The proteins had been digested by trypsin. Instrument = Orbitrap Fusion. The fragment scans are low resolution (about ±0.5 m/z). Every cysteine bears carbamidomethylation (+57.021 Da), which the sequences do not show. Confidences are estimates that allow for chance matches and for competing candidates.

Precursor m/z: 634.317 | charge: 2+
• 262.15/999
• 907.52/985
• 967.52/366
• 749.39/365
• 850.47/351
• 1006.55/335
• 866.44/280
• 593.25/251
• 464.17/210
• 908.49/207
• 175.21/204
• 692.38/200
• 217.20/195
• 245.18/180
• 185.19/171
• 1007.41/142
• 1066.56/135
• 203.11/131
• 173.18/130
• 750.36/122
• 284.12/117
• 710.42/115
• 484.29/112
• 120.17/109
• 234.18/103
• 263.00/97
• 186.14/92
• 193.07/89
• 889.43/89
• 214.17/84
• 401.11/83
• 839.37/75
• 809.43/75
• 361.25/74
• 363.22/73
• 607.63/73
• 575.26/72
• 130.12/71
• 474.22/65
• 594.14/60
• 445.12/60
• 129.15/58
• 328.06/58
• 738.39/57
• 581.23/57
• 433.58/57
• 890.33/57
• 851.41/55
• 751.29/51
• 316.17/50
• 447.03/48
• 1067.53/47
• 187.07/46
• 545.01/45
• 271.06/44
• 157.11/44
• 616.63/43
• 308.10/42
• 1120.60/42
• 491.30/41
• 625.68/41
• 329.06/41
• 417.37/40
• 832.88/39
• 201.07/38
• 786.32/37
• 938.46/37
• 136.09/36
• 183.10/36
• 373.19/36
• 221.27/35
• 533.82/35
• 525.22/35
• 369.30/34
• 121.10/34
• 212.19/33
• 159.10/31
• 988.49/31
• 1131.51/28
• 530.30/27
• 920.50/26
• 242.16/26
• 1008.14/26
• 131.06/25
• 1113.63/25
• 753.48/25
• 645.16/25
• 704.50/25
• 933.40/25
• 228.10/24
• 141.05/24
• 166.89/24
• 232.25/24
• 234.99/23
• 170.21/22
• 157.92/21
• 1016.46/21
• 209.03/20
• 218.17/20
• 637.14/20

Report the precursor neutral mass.
1266.619 Da. Working: subtract the proton mass 1.00728 from the m/z, then multiply by 2.

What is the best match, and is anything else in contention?
1. FNVGTGVETSTR (0.99)

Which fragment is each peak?
175.21: y1, 363.22: y3, 464.17: y4, 593.25: y5, 692.38: y6, 749.39: y7, 850.47: y8, 907.52: y9, 1006.55: y10, 1120.60: y11, 262.15: b2, 361.25: b3, 157.11: y1-H2O, 575.26: y5-H2O, 889.43: y9-H2O, 988.49: y10-H2O, 245.18: b2-NH3, 401.11: b4-NH3, 786.32: b8-H2O, 234.18: a2, 491.30: a5, 594.14: y5 isotope, 750.36: y7 isotope, 851.41: y8 isotope, 890.33: y9-H2O isotope, 908.49: y9 isotope, 1007.41: y10 isotope